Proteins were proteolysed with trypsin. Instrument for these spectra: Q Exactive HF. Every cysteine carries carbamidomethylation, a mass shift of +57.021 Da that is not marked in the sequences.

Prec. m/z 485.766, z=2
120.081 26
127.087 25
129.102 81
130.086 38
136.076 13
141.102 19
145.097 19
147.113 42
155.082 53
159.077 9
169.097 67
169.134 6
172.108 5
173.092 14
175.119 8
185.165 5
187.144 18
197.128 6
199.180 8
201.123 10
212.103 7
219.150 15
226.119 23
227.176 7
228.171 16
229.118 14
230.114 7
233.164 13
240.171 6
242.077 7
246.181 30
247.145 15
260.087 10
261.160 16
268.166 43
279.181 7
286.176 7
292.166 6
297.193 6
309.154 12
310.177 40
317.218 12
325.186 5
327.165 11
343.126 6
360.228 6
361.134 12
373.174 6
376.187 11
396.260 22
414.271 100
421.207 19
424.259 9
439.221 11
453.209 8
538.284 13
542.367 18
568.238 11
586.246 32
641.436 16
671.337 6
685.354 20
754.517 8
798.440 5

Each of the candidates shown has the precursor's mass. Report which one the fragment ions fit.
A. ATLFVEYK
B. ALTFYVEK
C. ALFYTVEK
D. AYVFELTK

Answer: A
How many b and y ions match? 8 for A, 4 for B, 1 for C and 1 for D.

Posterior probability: 99%
Peak annotations: 120.08 imm. F | 129.10 y1-H2O | 130.09 y1-NH3 | 136.08 imm. Y | 145.10 a2 | 147.11 y1 | 155.08 b2-H2O | 173.09 b2 | 268.17 b3-H2O | 286.18 b3 | 292.17 y2-H2O | 310.18 y2 | 360.23 int LFV | 376.19 int FVE | 421.21 y3-H2O | 439.22 y3 | 538.28 y4 | 685.35 y5 | 798.44 y6